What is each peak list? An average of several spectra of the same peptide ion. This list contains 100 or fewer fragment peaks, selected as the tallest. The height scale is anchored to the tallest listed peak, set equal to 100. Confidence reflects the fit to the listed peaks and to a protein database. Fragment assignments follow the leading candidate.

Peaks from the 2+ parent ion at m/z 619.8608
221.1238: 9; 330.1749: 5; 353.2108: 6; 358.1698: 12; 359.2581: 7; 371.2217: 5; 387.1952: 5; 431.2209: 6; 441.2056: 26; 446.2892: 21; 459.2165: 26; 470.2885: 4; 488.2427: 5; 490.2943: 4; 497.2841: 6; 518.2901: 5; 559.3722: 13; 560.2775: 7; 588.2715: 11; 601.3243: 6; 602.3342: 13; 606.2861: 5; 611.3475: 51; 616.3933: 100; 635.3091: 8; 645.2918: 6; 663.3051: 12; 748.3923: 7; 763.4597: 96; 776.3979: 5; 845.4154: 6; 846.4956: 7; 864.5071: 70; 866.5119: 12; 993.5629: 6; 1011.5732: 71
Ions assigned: y3 +LVK = 359.2581 | y4 +S = 446.2892 | y5 +L = 559.3722 | y6 +G = 616.3933 | y7 +F = 763.4597 | y8 +T = 864.5071 | y9 +F = 1011.5732 | y8-18 = 846.4956 | y9-18^2 = 497.2841 | b3-17 = 358.1698 | b4-17 = 459.2165 | b5-17 = 606.2861 | b6-17 = 663.3051 | GLSL internal = 371.2217
Suggested sequence: QVFTFGLSLVK [99%]
Chemical formula: C60H95N13O15 | Matched intensity: 68% | Backbone bonds with an ion: 7 of 10 | Protein match: Phosphoenolpyruvate carboxylase 1 (PEP1, P04711) | Order not fixed by the main ion series: Q1-V2, L9-K11

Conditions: This sample is of Zea mays origin. Fragmentation = CID.